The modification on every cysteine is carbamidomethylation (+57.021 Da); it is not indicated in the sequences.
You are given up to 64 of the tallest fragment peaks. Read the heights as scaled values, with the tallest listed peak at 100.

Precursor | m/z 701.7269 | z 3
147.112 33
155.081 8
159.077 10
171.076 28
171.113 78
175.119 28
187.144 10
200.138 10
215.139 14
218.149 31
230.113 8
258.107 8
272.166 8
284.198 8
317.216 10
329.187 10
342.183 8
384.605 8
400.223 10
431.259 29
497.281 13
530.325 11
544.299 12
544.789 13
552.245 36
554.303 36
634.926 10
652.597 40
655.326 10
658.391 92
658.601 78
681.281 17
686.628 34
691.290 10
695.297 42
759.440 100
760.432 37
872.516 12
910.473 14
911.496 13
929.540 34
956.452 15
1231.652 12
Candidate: AVLTGTKDTVSTGLTGAVNVAK, probability 0.99
PTMs: none | Formula: C90H159N25O32 | Calculated mass: 2102.1583 Da | Share of listed intensity explained: 48% | Bond coverage: 11 of 21 | Protein match: Perilipin-4 (PLIN4, Q96Q06) | Position in protein: 163-184 | Taxon: Homo sapiens | Precursor neutral mass: 2102.159 Da
Interpreted peaks:
147.112 → y1
159.077 → internal TG
171.113 → b2
187.144 → internal LT-CO
200.138 → y2-H2O
215.139 → internal LT
218.149 → y2
230.113 → internal TGA
284.198 → b3
317.216 → y3
431.259 → y4
530.325 → y5
658.391 → y7
759.440 → y8
872.516 → y9
929.540 → y10
1231.652 → b13

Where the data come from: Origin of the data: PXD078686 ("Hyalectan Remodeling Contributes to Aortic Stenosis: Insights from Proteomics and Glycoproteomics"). The origin of the sample is Homo sapiens. The proteins were cleaved with trypsin. For these measurements the instrument was Q Exactive HF and fragmentation was done by HCD.